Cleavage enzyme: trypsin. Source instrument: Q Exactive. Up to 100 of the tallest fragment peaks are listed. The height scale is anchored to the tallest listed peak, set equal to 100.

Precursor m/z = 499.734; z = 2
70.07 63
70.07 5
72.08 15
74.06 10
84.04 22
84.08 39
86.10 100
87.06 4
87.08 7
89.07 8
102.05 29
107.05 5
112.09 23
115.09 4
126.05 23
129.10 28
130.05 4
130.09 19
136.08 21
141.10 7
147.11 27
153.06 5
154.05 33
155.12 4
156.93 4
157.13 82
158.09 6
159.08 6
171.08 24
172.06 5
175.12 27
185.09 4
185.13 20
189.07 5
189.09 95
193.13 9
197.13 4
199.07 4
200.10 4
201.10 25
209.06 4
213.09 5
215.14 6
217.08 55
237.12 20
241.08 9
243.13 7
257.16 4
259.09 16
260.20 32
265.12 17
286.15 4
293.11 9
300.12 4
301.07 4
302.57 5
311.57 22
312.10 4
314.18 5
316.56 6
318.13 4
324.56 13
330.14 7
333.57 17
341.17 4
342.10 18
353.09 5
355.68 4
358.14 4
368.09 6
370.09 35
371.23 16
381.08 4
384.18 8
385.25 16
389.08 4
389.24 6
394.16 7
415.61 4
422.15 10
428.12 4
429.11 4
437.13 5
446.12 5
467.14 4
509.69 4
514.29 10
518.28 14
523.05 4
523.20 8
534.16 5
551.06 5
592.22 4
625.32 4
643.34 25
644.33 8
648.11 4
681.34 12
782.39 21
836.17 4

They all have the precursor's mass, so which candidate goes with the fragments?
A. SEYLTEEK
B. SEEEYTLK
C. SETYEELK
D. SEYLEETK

C (SETYEELK). Matched b and y fragment ions: 3 for A, 4 for B, 9 for C and 3 for D.

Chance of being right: 99%
Fragment matches: 147.11 y1, 260.20 y2, 389.24 y3, 518.28 y4, 681.34 y5, 341.17 y5++, 782.39 y6, 217.08 b2, 318.13 b3, 129.10 y1-H2O, 130.09 y1-NH3, 371.23 y3-H2O, 199.07 b2-H2O, 300.12 b3-H2O, 592.22 b5-H2O, 189.09 a2, 394.16 internal ETY, 422.15 internal YEE, 523.20 internal ETYE, 74.06 Imm-T, 84.04 Imm-E-H2O, 84.08 Imm-K-NH3, 86.10 Imm-L/I, 102.05 Imm-E, 136.08 Imm-Y